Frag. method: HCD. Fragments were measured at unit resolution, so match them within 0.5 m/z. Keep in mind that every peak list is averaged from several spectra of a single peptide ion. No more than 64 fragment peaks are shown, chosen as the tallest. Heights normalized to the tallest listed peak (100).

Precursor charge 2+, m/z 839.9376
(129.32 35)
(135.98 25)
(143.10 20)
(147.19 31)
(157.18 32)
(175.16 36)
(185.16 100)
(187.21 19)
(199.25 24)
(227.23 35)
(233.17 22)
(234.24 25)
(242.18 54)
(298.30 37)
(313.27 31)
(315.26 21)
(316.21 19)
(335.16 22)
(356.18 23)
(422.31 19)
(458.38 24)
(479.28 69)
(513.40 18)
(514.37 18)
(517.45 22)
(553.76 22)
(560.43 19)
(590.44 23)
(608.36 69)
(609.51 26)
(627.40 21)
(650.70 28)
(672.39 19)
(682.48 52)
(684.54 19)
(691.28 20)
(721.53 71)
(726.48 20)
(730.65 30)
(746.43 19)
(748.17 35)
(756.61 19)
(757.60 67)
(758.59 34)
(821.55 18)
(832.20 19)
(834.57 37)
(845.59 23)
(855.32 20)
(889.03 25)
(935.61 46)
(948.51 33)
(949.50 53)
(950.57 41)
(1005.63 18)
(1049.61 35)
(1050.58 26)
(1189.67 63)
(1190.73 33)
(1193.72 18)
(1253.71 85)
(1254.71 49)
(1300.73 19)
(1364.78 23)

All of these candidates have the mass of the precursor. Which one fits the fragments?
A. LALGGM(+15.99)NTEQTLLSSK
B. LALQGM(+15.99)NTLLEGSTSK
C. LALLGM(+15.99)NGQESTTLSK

B. Looking at matched b and y ions, we get 7 for A, 17 for B and 7 for C.

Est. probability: 0.99
What each peak is: 147.19: y1+, 157.18: a2+, 185.16: b2+, 234.24: y2+, 298.30: b3+, 335.16: y3+, 422.31: y4+, 479.28: y5+, 608.36: y6+, 609.51: y6+ isotope, 627.40: y12++, 721.53: y7+, 726.48: b7-H2O+, 748.17: y14++, 834.57: y8+, 845.59: b8+, 935.61: y9+, 1049.61: y10+, 1050.58: y10+ isotope, 1253.71: y12+, 1254.71: y12+ isotope, 1364.78: y13-NH3+